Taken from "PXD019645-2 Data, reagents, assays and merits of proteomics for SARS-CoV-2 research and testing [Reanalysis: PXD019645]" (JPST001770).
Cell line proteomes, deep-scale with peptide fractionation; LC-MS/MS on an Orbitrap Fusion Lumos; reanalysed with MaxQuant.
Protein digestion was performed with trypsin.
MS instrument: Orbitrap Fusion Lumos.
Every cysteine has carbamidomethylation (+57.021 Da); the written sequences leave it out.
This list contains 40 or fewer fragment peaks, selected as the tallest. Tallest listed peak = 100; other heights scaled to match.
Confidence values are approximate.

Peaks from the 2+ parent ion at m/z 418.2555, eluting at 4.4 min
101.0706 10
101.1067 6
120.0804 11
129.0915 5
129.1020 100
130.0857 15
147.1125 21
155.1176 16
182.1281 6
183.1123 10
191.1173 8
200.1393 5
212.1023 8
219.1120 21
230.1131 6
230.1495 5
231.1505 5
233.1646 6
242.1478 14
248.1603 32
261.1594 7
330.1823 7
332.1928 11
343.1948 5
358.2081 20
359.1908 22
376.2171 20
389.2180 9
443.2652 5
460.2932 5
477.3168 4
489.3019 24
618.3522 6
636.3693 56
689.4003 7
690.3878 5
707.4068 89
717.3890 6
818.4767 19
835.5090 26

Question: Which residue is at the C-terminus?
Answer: K = lysine.

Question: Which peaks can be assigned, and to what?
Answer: 129.10 = y1-H2O | 707.41 = y6 | 636.37 = y5 | 248.16 = y2 | 489.30 = y4 | 359.19 = y3-NH3 | 219.11 = internal-AF | 147.11 = y1 | 376.22 = y3 | 358.21 = y3-H2O | 130.09 = y1-NH3 | 242.15 = internal-LQ | 120.08 = Imm-F | 183.11 = b2-NH3 | 101.07 = Imm-Q | 389.22 = internal-FLQ | 191.12 = internal-AF-CO | 212.10 = internal-QT-H2O | 261.16 = internal-FL | 689.40 = b6 | 330.18 = b3-NH3 | 101.11 = a1 | 233.16 = internal-FL-CO | 230.11 = internal-QT | 182.13 = b2-H2O | 690.39 = y6-NH3 | 443.27 = b4-NH3 | 343.19 = internal-LQT | 460.29 = b4 | 200.14 = b2 | 230.15 = y2-H2O

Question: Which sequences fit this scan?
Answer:
1. KAFLQTK [99%]

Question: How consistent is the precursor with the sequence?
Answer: Referenced to the computed m/z of 418.2554, the error is +0.1 ppm.

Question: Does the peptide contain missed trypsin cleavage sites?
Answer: 1 in total, after K1.

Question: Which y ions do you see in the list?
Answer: y1, y2, y3, y4, y5 and y6.

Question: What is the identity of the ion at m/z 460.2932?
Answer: For m/z 460.2932, the assignment is b4: the first 4 residues (KAFL), charge 1+.